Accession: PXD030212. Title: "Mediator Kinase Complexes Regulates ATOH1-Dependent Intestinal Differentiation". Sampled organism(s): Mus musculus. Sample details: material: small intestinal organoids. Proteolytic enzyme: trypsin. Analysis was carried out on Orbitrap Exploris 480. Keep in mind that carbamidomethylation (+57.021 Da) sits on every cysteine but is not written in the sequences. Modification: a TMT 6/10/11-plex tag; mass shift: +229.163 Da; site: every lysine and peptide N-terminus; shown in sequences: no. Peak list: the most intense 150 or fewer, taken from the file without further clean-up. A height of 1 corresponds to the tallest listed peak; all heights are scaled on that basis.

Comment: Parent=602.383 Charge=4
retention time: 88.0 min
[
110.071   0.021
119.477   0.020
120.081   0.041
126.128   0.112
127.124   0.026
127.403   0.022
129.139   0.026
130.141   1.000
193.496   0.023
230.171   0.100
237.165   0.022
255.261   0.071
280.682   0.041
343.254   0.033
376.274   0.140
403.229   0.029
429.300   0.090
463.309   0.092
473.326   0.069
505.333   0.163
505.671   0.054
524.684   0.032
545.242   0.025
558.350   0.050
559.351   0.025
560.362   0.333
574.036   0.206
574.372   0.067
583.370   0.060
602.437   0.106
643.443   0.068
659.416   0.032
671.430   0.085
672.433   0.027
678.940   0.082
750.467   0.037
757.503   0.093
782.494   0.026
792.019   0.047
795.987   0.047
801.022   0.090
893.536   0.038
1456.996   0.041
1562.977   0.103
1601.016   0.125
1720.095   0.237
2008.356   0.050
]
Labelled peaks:
120.08: immonium F
126.13: reporter ion
127.12: reporter ion
129.14: reporter ion
130.14: reporter ion
230.17: cleaved tag
280.68: y3^2
343.25: b1
376.27: y1
429.30: b5^3
463.31: y2
505.33: b7^3
505.67: b7^3+i
560.36: y3
583.37: b9^3
643.44: b5^2
757.50: b7^2
792.02: b8-H2O^2
801.02: b8^2
893.54: y6
1601.02: b8
ID: IIKKDIDSFVPSK
Confidence in the match: near certain
Mods: only the fixed ones | Elemental formula: C101[13C]16H196N20[15N]4O28 | Backbone bonds with an ion: 8 of 12 | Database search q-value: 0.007 | From protein: Dihydrolipoyllysine-residue acetyltransferase component of pyruvate dehydrogenase complex, mitochondrial (Dlat, Q8BMF4)